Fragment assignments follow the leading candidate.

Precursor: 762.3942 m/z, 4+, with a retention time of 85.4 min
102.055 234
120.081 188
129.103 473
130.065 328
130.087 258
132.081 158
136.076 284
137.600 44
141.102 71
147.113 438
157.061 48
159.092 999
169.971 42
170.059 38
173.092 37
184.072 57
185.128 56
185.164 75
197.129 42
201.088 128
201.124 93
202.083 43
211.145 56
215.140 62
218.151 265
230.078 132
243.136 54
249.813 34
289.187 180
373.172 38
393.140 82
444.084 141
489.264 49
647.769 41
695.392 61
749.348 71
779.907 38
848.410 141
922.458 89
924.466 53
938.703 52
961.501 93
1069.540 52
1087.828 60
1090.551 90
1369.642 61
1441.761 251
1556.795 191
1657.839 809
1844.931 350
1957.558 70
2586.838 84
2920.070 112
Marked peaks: y1 at 147.113, y2 at 218.151, y3 at 289.187, y5 at 489.264, y14 at 1441.761, y15 at 1556.795, y16 at 1657.839, y17++ at 922.458, b2 at 230.078, b3 at 393.140, b6 at 749.348, b7 at 848.410, b8 at 961.501, b9 at 1090.551, y1-H2O at 129.103, y1-NH3 at 130.087, y2-NH3 at 201.124, a2 at 202.083, internal AE-CO at 173.092, internal AL at 185.128, internal TI-H2O at 197.129, internal AE at 201.088, internal TI at 215.140, internal LE at 243.136, imm(E) at 102.055, imm(Y) at 136.076, imm(W) at 159.092
Sequence: NDYDKLVLEIWTDGTIRPEDALAEAAK
ID confidence: 0.99
Also possible: -
Modified residues: none | Share of listed intensity explained: 71% | Backbone bonds with an ion: 14 of 26 | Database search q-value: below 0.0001 | Neutral mass: 3045.548 Da | Order taken from the database: N1-D2, D4-L6, G14-L22, A23-E24

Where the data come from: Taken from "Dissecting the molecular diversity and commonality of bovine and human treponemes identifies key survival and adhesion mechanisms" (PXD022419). The sample: material: cell pellet. Protease used: trypsin. Measurements were performed with Q Exactive as the instrument.